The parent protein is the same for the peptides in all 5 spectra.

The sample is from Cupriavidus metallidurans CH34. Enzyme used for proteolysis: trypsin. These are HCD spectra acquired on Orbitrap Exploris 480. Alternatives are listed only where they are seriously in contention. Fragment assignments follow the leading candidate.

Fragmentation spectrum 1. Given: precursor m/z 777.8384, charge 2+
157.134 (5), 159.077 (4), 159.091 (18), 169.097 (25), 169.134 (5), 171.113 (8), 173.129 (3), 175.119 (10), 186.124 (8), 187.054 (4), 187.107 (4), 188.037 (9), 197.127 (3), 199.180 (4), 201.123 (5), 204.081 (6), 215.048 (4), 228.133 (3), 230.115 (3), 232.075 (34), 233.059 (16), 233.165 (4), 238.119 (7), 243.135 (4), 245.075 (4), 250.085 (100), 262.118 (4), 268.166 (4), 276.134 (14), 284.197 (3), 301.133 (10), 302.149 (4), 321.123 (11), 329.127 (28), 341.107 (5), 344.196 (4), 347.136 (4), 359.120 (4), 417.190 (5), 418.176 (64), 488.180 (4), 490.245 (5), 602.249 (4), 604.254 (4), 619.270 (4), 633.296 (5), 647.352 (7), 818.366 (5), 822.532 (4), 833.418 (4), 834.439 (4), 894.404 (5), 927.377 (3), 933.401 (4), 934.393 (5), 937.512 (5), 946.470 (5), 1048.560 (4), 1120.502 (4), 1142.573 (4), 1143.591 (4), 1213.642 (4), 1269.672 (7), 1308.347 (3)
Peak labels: 250.085 y(2) +C[+57.0215]A, 321.123 y(3) +A, 418.176 y(4) +P, 604.254 y(5) +W, 276.134 b(3) +AGF, 894.404 b(8), 232.075 y(2)-18, 934.393 b(9)-17, 169.097 int. PA, 243.135 int. LE, 245.075 int. ED, 262.118 int. NF, 329.127 int. PAC[+57.0215], 341.107 int. EDN-18, 359.120 int. EDN, 159.091 imm W
First choice: AGFLEDNFGWPAC[+57.0215]A
Probability correct: 0.99

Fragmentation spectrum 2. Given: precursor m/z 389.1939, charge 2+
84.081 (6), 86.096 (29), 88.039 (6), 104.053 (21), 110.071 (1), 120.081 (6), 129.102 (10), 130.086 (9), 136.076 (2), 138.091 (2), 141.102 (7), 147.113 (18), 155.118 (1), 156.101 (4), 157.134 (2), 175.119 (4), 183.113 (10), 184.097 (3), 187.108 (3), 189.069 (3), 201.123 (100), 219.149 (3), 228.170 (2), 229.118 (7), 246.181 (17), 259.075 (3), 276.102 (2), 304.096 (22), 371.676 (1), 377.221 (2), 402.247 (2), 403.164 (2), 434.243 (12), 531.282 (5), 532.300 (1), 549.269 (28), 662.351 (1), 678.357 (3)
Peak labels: 147.113 y(1) +K, 246.181 y(2) +V, 377.221 y(3) +M, 434.243 y(4) +G, 549.269 y(5) +D, 662.351 y(6) +L, 229.118 b(2) +DL, 129.102 y(1)-18, 130.086 y(1)-17, 228.170 y(2)-18, 88.039 a(1), 201.123 a(2), 189.069 int. GM, 304.096 int. DGM, 403.164 int. DGMV, 84.081 imm K-17, 86.096 imm L/I, 104.053 imm M
First choice: DLDGMVK
Probability correct: 0.99

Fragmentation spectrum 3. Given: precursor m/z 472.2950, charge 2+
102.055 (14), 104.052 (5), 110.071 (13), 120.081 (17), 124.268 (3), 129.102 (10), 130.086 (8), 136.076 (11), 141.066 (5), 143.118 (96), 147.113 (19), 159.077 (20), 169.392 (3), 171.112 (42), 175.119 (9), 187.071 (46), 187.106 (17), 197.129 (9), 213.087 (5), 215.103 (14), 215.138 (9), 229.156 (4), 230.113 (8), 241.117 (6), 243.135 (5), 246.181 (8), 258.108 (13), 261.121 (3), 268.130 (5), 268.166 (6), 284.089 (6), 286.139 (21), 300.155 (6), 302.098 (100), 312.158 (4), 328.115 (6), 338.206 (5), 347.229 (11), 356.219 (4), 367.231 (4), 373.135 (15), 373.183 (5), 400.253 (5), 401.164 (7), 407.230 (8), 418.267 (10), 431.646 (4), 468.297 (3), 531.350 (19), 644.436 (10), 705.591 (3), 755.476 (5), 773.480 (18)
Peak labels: 147.113 y(1) +K, 246.181 y(2) +V, 347.229 y(3) +T, 418.267 y(4) +A, 531.350 y(5) +L, 644.436 y(6) +I, 773.480 y(7) +E, 171.112 b(2) +GL, 300.155 b(3) +E, 129.102 y(1)-18, 130.086 y(1)-17, 229.156 y(2)-17, 400.253 y(4)-18, 755.476 y(7)-18, 143.118 a(2), 338.206 int. LEI-18, 356.219 int. LEI, 102.055 imm E
First choice: GLEILATVK
Probability correct: 0.99

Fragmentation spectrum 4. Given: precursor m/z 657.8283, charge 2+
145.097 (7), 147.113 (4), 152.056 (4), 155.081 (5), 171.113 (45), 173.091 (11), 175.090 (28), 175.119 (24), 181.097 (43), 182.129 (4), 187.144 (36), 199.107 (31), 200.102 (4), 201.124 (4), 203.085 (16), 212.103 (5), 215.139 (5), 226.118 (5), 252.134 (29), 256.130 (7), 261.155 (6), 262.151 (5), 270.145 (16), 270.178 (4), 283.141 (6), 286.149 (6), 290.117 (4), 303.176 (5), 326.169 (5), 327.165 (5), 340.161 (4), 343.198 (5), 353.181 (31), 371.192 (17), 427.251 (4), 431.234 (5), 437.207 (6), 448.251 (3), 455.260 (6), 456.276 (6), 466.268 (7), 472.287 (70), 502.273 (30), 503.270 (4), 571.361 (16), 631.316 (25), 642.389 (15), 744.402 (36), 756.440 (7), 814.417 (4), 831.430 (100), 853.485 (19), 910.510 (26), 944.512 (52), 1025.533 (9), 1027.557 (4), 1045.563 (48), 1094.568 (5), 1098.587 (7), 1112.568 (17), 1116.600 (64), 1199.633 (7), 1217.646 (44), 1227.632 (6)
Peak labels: 175.119 y(1) +R, 262.151 y(2) +S, 472.287 y(4) +PL, 571.361 y(5) +V, 642.389 y(6) +A, 756.440 y(7) +N, 853.485 y(8) +P, 427.251 y(8)^2, 910.510 y(9) +G, 1025.533 y(10) +D, 1112.568 y(11) +S, 203.085 b(2) +AM, 290.117 b(3) +S, 455.260 y(4)-17, 1094.568 y(11)-18, 175.090 a(2), 283.141 int. PNA, 340.161 int. GPNA
First choice: AMSDGPNAVPLSR
Probability correct: 0.99

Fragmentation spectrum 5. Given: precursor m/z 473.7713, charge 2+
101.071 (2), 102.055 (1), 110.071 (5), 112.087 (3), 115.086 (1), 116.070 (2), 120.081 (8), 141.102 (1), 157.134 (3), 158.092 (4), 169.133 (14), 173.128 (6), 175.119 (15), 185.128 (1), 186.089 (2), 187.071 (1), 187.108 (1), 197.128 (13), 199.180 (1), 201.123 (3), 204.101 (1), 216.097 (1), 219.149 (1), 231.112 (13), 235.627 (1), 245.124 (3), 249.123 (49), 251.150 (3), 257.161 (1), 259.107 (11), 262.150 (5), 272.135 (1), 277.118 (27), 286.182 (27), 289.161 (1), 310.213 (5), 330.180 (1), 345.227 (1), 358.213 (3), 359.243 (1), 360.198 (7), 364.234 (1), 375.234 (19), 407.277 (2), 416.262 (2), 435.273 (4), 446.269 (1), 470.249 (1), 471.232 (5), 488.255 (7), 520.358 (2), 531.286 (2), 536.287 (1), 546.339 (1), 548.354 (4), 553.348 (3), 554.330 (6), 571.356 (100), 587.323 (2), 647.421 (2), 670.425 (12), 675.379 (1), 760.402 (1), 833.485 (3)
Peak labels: 175.119 y(1) +R, 262.150 y(2) +S, 375.234 y(3) +L, 571.356 y(5) +PV, 286.182 y(5)^2, 670.425 y(6) +V, 277.118 b(2) +EF, 158.092 y(1)-17, 245.124 y(2)-17, 553.348 y(5)-18, 554.330 y(5)-17, 259.107 b(2)-18, 102.055 a(1), 249.123 a(2), 169.133 int. VP-28, 173.128 int. LS-28, 197.128 int. VP, 201.123 int. LS, 310.213 int. PVL, 112.087 imm R-17, 120.081 imm F
First choice: EFVPVLSR
Probability correct: 0.99
Likely also present: ALLHLVADVQANR [z=3] - 185.128 b(2), 289.161 y(2), 360.198 y(3), 435.273 b(4), 488.255 y(4), 548.354 b(5), 587.323 y(5), 647.421 b(6), 833.485 b(8)

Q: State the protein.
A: 2-dehydro-3-deoxyphosphooctonate aldolase (kdsA, Q1LPI7).

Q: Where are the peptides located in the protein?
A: GLEILATVK (72-80), EFVPVLSR (218-225), AMSDGPNAVPLSR (246-258), DLDGMVK (268-274), AGFLEDNFGWPACA (276-289).

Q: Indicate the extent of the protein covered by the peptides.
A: They cover 51 of 289 residues (18%).